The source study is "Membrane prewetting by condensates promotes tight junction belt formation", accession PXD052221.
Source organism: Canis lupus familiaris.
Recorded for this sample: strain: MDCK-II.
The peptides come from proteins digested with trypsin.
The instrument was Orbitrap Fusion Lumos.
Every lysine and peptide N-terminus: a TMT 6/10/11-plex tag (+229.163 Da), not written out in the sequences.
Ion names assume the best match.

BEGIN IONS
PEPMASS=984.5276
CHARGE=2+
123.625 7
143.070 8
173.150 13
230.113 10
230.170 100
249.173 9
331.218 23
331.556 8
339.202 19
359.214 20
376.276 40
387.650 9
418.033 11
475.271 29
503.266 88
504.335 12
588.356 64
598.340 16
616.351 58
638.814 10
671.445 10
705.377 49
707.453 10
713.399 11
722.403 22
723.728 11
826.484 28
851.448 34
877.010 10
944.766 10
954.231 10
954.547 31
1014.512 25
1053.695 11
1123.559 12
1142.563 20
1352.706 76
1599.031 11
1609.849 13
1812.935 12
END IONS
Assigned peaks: 376.276 y1 +K, 504.335 y2 +Q, 722.403 y3 +W[Dioxidation], 851.448 y4 +E, 1014.512 y5 +Y, 1142.563 y6 +Q, 1352.706 y8 +PL, 1609.849 y11 +GSL, 359.214 b1 +E, 503.266 b3 +GS, 616.351 b4 +L, 713.399 b5 +P, 826.484 b6 +L, 954.547 b7 +Q, 705.377 y3-NH3, 598.340 b4-H2O, 331.218 a1, 475.271 a3, 588.356 a4, 339.202 int PLQ, 230.170 whole tag
First choice: EGSLPLQYEW[Dioxidation]QK (good)
Intensity explained: 80%
Bonds covered: 10 of 11
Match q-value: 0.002